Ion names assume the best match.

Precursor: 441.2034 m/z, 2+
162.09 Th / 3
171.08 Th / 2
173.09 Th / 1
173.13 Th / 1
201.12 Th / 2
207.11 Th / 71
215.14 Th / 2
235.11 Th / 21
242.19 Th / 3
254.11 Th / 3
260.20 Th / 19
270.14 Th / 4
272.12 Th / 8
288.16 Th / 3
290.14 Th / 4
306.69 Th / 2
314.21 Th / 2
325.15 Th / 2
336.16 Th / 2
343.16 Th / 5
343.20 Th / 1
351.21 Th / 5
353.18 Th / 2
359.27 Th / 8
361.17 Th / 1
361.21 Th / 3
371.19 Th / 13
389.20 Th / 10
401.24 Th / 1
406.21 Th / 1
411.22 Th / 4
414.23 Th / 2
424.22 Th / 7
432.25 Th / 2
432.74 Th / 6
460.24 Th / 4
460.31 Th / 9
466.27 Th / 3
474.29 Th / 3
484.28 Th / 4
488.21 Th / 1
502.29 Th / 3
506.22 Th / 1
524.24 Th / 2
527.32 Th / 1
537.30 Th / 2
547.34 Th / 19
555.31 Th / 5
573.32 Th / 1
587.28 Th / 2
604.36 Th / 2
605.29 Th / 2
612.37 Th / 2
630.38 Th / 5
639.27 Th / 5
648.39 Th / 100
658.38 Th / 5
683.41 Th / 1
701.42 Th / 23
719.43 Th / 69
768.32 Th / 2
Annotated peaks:
ion	m/z
y4	524.24
y5	639.27
y6	768.32
y4-17(2+)	254.11
a2	215.14
Top hit: LEDSFDR
Confidence: 0.90
Runners-up: nothing close
Modifications: none
Error: -0.5 ppm
Matched intensity: 3%
Cleavages seen: 3 of 6
Protein match: Nucleotide exchange factor SIL1 (SIL1, Q08199)
Measured neutral mass: 880.392 Da
Likely interfering peptide: YATSTVLK, charge 2, m/z 441.75; its peaks: b2 235.11, y2 260.20, b3 336.16, y3 359.27, y4 460.31, y5 547.34, y6 648.39, y7 719.43

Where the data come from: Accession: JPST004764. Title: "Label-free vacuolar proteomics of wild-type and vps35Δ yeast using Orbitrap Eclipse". The origin of the sample is Saccharomyces cerevisiae. Sample conditions: strain: BY4741; material: isolated vacuoles; genotype: vps35 deletion; time: stationary phase. Protease for the digest: trypsin. For these measurements the instrument was Orbitrap Eclipse and fragmentation was done by HCD.